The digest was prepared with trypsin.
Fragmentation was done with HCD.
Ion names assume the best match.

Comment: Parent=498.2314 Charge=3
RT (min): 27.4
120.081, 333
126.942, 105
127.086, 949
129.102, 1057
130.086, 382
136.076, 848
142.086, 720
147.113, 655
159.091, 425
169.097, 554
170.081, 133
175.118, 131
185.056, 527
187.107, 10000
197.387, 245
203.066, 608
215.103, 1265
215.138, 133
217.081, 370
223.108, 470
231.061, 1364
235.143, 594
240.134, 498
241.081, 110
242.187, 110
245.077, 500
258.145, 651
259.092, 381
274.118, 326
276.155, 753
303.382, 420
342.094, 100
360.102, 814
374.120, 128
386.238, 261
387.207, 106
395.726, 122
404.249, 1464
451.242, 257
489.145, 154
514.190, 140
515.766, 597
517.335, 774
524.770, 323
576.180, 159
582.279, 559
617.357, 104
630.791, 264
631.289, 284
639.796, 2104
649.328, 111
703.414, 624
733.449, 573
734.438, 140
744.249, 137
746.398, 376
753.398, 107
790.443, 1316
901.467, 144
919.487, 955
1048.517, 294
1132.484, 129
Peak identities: [(129.102, "y1-18"), (130.086, "y1-17"), (147.113, "y1"), (159.091, "immonium W"), (187.107, "a2"), (203.066, "internal DD-28"), (215.103, "b2"), (217.081, "internal ES"), (231.061, "internal DD"), (241.081, "internal EE-18"), (242.187, "internal IK"), (245.077, "internal DE"), (258.145, "y2-18"), (259.092, "internal EE"), (274.118, "internal SW"), (276.155, "y2"), (342.094, "internal DDE-18"), (360.102, "internal DDE"), (374.120, "internal DEE"), (386.238, "y3-18"), (395.726, "y6^2"), (404.249, "y3"), (451.242, "y7-18^2"), (489.145, "internal DDEE"), (515.766, "y8-18^2"), (517.335, "y4"), (524.770, "y8^2"), (582.279, "y9^2"), (630.791, "y10-18^2"), (631.289, "y10-17^2"), (639.796, "y10^2"), (703.414, "y5"), (790.443, "y6"), (901.467, "y7-18"), (919.487, "y7")]
Hits:
#1 DVDDEESWIKEK - firm
Mods: none
Chemical formula: C64H97N15O26
Precursor mass error: -0.4 ppm
Intensity explained: 77%
Bonds covered: 10 of 11
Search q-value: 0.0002
Measured neutral mass: 1491.672 Da
Residues whose order the peaks leave open: D1-V2